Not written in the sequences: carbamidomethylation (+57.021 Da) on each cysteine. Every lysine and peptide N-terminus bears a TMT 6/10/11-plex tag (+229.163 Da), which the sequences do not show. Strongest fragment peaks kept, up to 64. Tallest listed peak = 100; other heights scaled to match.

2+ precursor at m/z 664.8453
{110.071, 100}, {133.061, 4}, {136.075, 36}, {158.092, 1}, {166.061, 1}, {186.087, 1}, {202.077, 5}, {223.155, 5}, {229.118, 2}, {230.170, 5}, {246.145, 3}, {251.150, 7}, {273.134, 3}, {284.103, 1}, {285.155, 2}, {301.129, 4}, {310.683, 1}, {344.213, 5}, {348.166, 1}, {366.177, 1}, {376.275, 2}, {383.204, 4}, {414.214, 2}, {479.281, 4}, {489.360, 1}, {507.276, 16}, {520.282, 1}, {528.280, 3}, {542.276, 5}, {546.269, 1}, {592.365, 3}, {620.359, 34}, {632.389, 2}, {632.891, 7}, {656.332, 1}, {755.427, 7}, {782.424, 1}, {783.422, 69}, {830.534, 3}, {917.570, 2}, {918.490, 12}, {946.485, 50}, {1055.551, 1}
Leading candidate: NYLYYHLN (0.90); else NYIYYHLN (0.10)
Modifications: only the fixed ones; Theoretical neutral mass: 1327.6764 Da; Share of listed intensity explained: 91%; Bonds covered: 7 of 7; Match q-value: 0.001; Observed mass: 1327.676 Da; Termini: one end was not made by the enzyme
Peak annotations (top candidate):
m/z 110.07: immonium H
m/z 133.06: y1
m/z 136.08: immonium Y
m/z 223.16: internal HL-CO
m/z 229.12: y2-NH3
m/z 230.17: whole tag
m/z 246.15: y2
m/z 251.15: internal HL
m/z 273.13: internal YH-CO
m/z 301.13: internal YH
m/z 344.21: b1
m/z 366.18: y3-NH3
m/z 383.20: y3
m/z 414.21: internal YHL
m/z 479.28: a2
m/z 507.28: b2
m/z 542.28: b6++
m/z 546.27: y4
m/z 592.37: a3
m/z 620.36: b3
m/z 656.33: precursor-NH3++
m/z 755.43: a4
m/z 783.42: b4
m/z 918.49: a5
m/z 946.49: b5

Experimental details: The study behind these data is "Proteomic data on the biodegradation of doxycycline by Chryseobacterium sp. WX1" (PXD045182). Sample source (organism): Chryseobacterium sp. P567. Sample details: strain: WX1; material: cells; time: 24 h; medium: doxycycline degradation medium. The proteins underwent trypsin digestion. Instrument and fragmentation method: Orbitrap Exploris 480, HCD.